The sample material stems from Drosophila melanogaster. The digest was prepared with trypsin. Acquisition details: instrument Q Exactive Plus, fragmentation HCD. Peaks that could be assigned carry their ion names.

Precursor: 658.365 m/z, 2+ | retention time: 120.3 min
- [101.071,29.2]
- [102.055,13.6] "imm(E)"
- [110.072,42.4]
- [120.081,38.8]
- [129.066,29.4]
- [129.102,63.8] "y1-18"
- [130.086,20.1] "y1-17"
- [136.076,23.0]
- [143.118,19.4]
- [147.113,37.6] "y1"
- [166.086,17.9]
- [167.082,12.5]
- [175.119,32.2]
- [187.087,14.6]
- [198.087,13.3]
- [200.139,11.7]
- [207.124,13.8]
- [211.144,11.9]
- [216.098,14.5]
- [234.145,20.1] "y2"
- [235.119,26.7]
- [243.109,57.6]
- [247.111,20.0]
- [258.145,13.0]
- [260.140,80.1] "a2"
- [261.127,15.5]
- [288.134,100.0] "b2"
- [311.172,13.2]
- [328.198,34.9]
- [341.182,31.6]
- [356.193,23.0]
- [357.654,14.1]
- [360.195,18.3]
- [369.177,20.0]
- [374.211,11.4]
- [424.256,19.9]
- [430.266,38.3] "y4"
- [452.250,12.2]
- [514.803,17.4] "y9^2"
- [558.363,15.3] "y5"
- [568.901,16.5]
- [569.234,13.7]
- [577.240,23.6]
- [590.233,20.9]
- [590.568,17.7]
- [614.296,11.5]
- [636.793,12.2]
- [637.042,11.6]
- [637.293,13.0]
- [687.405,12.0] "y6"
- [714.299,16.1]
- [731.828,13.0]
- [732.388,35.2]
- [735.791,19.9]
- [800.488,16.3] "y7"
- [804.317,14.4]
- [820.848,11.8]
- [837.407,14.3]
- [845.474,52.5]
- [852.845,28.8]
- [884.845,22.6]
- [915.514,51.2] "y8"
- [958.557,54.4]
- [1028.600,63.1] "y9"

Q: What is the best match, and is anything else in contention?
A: TWLDLEKPVSK [very high]

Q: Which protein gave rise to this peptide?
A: Protein 4.1 homolog (cora, Q9V8R9), residues 85 to 95; it is shared, with other genes numbering 1.

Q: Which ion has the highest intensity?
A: What appears at m/z 288.134 is b2, namely the first 2 residues (TW), charge 1+.

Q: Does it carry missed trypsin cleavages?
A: No site was missed.

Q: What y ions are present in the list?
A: y1, y2, y4, y5, y6, y7, y8 and y9.